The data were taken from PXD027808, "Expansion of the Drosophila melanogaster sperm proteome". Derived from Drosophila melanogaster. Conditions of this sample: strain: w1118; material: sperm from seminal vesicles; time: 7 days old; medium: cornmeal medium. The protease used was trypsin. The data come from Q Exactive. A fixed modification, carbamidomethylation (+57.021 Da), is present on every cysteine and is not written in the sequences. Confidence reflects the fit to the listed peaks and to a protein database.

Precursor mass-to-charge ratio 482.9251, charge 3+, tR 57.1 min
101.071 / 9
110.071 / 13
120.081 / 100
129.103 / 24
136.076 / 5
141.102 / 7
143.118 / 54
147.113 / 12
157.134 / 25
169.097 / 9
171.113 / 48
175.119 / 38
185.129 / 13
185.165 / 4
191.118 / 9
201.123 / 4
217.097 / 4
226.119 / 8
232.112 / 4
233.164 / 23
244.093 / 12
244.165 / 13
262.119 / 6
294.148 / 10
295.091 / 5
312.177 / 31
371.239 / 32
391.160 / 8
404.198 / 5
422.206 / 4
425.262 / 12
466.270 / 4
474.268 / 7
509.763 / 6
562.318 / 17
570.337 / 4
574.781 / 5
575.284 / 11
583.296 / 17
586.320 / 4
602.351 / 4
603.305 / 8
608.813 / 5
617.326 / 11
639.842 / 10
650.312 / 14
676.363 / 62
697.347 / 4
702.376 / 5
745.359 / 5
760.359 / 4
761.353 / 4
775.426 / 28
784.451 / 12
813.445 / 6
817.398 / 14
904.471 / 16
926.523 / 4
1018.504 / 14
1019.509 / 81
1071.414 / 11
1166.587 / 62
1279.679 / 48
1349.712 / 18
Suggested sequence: NVDKLVQDLQM(ox)K
Conf.: 90%
Chemical formula: C61H107N17O21S
Calculated mass: 1445.7548 Da
Mass error: -0.9 ppm
Matched intensity: 11%
Backbone bonds with an ion: 5 of 11
Order not shown by the fragments: N1-V2, D3-Q7, D8-L9
Peak labels: {"101.071": "immonium Q", "129.103": "y1-H2O+", "147.113": "y1+", "294.148": "y2+", "404.198": "y3-H2O+", "422.206": "y3+", "586.320": "y5-CH4SO+", "608.813": "y10-NH3++", "617.326": "y10++", "650.312": "y5+", "760.359": "y6-H2O+", "761.353": "y6-NH3+", "813.445": "y7-CH4SO+", "926.523": "y8-CH4SO+"}
Likely also present: VALFNEVNHIHR (3+, m/z 483.60): b2+ 171.113, y1+ 175.119, y2+ 312.177, y3+ 425.262, y4+ 562.318, y5+ 676.363, y6+ 775.426, y7+ 904.471, y11+ 1349.712